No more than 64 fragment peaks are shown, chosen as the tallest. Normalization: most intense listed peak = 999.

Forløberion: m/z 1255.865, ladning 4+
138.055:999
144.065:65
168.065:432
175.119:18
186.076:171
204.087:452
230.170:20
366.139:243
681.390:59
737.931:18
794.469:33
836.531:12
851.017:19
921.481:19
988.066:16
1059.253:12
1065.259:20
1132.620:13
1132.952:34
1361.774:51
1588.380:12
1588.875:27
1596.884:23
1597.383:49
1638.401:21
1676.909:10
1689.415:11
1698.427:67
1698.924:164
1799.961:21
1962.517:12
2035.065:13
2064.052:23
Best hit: (+229.16)-LSLHRPALEDLLLGSEAN(+1825.66)LTC(+57.02)TLTGLR via the M+2 peak
Match probability: 0.90
PTMs: a TMT 6/10/11-plex tag on the N-terminus, an N-glycan of composition HexNAc5Hex5 on N18 and carbamidomethylation on C21 | Theoretical neutral mass: 5017.4149 Da | Intensity explained: 94% | Residues the ladder does not order: L1-R5, P6-D10, G14-L19, T20-L26
Fragment matches: HexNAc fragment at 138.055 | HexNAc fragment at 144.065 | HexNAc-2H2O at 168.065 | y1 at 175.119 | HexNAc-H2O at 186.076 | HexNAc at 204.087 | cleaved tag at 230.170 | HexHexNAc at 366.139 | b10++ at 681.390 | b11++ at 737.931 | b12++ at 794.469 | b5 at 836.531 | b13++ at 851.017 | y8 at 921.481 | Y1+++ at 1132.620 | Y1+++ iso1 at 1132.952 | b10 at 1361.774 | Y0++ at 1596.884 | Y0++ iso1 at 1597.383 | Y1++ at 1698.427 | Y1++ iso1 at 1698.924 | Y2++ at 1799.961

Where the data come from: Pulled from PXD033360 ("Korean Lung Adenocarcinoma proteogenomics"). Organism: Homo sapiens. Sample details: material: lung tissue; clinical group: never-smoker lung adenocarcinoma without EGFR or ALK alteration; extract: tryptic peptides, high-pH reversed-phase fraction, global proteome; fraction: 1. Proteins were subjected to digestion with trypsin. Mass spectrometer: Q Exactive. Fragmentation method: HCD.